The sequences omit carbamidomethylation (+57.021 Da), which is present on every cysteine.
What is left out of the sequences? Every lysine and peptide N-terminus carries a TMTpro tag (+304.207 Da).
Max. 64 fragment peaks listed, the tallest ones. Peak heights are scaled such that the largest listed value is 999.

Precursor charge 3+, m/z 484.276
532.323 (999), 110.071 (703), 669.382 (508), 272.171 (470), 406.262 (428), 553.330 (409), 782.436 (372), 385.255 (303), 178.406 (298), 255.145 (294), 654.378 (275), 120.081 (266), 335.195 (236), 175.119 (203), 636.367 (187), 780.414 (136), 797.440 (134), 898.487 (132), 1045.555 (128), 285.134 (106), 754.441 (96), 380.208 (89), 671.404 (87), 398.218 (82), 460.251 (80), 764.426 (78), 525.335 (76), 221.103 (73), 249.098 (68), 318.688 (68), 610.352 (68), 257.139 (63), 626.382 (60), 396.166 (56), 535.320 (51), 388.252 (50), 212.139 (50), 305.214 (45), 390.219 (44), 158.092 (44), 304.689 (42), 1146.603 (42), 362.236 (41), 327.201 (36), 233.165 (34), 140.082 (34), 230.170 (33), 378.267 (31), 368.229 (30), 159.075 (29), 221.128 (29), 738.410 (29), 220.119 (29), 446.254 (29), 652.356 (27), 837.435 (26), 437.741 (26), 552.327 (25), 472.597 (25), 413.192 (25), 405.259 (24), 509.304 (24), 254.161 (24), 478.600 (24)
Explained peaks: y1 = 175.119 | y2 = 272.171 | y3 = 385.255 | y4 = 532.323 | y5 = 669.382 | y5++ = 335.195 | y6 = 797.440 | y7 = 898.487 | y8 = 1045.555 | b1 = 406.262 | b2 = 553.330 | b3 = 654.378 | b4 = 782.436 | b5++ = 460.251 | y1-NH3 = 158.092 | y2-H2O = 254.161 | y2-NH3 = 255.145 | y3-NH3 = 368.229 | y5-NH3 = 652.356 | y6-NH3 = 780.414 | b2-H2O = 535.320 | b3-H2O = 636.367 | b4-H2O = 764.426 | a1 = 378.267 | a2 = 525.335 | a3 = 626.382 | a4 = 754.441 | precursor-NH3+++ = 478.600 | HF-CO internal = 257.139 | HF internal = 285.134 | HFI internal = 398.218 | QHF internal = 413.192 | Imm-H = 110.071 | Imm-F = 120.081 | tag ion = 305.214
Peptide candidates:
1) TFTQHFIPR	99%
PTMs: only the fixed ones | Elemental formula: C62[13C]7H104N16[15N]2O16 | Intensity explained: 83% | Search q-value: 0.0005 | Source protein: Calcium-binding and coiled-coil domain-containing protein 2 (CALCOCO2, Q13137) | Protein positions: 43-51 | Stretches of unproven order: none

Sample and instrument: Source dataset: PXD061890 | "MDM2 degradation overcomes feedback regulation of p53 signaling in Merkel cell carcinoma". Source species: Homo sapiens. The study tests whether degrading MDM2 (KTX-049, KT-253) activates p53 more potently than inhibiting it (DS-3032) in Merkel cell carcinoma. In this dataset, virus-positive MCC cell lines MKL-1 and WaGa were treated in triplicate with DMSO, KTX-049 or DS-3032 for 1 or 24 h. Their proteomes were profiled by TMT multiplexing, with each run being one fraction of a cell-line plex. Digestion protease: trypsin. Spectra from Orbitrap Fusion Lumos, fragmentation method HCD.